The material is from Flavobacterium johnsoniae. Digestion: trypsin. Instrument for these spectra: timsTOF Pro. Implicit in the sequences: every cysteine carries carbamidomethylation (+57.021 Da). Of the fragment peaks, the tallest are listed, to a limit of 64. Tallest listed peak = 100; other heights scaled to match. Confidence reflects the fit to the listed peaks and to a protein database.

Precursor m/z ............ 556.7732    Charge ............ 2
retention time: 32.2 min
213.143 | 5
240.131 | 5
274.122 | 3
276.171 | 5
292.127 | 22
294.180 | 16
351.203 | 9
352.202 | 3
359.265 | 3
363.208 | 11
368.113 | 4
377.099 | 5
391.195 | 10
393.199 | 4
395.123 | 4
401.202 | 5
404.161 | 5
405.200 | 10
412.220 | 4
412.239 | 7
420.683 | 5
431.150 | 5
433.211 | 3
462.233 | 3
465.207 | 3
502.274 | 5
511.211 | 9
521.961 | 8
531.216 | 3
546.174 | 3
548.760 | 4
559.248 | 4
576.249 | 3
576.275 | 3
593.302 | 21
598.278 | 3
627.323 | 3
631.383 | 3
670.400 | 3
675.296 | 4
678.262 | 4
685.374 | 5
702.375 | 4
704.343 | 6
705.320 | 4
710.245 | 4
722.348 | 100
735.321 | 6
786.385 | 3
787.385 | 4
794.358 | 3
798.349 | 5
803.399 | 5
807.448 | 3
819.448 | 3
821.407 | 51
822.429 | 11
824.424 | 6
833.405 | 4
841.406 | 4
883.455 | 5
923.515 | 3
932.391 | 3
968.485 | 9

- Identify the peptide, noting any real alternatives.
  SGFVENQGFK (firm)

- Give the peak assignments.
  {"b3-H2O": 274.12, "y2-H2O": 276.17, "b3": 292.13, "y2": 294.18, "y3": 351.20, "b4": 391.20, "y4-NH3": 462.23, "y5-NH3": 576.28, "y5": 593.30, "y6-H2O": 704.34, "y6-NH3": 705.32, "y6": 722.35, "y7-H2O": 803.40, "y7": 821.41, "y8": 968.49}

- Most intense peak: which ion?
  m/z 722.348 is assigned as y6, that is, the last 6 residues (ENQGFK), charge 1+.

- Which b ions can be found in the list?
  b3 and b4.

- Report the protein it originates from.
  Putative MetA-pathway of phenol degradation (SAMN05444388_105168, A0A1M5NYD2), residues 235 to 244.